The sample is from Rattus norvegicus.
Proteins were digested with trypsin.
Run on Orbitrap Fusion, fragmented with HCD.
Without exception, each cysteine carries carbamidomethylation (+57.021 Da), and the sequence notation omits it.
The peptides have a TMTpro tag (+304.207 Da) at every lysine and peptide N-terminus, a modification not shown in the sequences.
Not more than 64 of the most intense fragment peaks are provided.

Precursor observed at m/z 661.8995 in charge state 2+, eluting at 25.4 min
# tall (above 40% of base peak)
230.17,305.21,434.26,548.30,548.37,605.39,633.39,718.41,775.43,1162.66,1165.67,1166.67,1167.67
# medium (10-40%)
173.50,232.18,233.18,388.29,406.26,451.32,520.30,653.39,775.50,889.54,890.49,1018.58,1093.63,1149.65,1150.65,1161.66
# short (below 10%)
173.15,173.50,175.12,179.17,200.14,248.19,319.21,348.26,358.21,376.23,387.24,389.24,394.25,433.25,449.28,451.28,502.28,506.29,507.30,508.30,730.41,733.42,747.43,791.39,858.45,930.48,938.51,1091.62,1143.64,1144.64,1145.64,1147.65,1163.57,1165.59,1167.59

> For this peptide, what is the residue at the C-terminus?
K, lysine.

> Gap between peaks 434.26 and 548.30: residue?
The two peaks differ by 114.04; this matches asparagine (N), residue mass 114.04.

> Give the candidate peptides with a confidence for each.
ENLGGPK (confidence 0.95)

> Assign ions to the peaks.
y1+: 451.32
y2+: 548.37
y3+: 605.39
y5+: 775.50
y6+: 889.54
b1+: 434.26
b2+: 548.30
b4+: 718.41
b5+: 775.43
a1+: 406.26
a2+: 520.30
a3+: 633.39
a5+: 747.43
p-NH3++: 653.39
intact tag: 305.21

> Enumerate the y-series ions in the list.
y1, y2, y3, y5 and y6.

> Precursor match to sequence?
By calculation the m/z is 661.8998, which means an error of -0.5 ppm.